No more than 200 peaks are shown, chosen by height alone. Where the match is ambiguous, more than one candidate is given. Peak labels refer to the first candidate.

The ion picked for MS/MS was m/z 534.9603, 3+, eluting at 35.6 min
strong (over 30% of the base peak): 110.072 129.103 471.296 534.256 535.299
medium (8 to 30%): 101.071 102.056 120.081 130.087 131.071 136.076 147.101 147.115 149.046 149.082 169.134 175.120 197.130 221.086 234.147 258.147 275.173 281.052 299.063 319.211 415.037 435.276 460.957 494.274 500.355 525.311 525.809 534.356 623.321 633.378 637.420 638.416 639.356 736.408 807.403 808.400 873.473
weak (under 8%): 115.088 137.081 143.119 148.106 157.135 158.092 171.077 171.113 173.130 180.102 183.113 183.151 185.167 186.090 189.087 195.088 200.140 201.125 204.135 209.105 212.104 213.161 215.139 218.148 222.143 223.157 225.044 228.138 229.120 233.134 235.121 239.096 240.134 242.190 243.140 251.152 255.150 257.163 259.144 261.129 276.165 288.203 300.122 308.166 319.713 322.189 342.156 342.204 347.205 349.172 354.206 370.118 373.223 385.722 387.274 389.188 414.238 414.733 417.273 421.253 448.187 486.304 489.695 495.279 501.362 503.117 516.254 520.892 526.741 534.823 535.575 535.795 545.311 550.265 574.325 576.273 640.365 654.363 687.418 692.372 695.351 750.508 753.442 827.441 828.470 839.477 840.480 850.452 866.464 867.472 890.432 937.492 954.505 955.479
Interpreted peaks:
mz,ion
175.120,y1
276.165,y2
347.205,y3
494.274,y4
623.321,y5
736.408,y6
850.452,y7
242.190,b2
654.363,b6
753.442,b7
867.472,b8
158.092,y1-NH3
259.144,y2-NH3
435.276,b4-H2O
839.477,a8
102.056,E immonium
120.081,F immonium
495.279,y4 iso1
Putative IDs:
1. KLPNSNVNIEFATR: 90%
PTMs: none | Molecular formula: C70H115N21O22 | Theoretical neutral mass: 1601.8526 Da | Error: +4.1 ppm | Matched intensity: 12% | Species: Saccharomyces cerevisiae | Observed mass: 1601.859 Da | Stretches of unproven order: K1-L2, P3-N6

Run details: The material is from Saccharomyces cerevisiae. Recorded for this sample: material: mitochondria; genotype: fmp40 deletion; method: Orbitrap Exploris 480, DDA positive mode. The peptides result from digestion with trypsin. The data were collected using HCD fragmentation.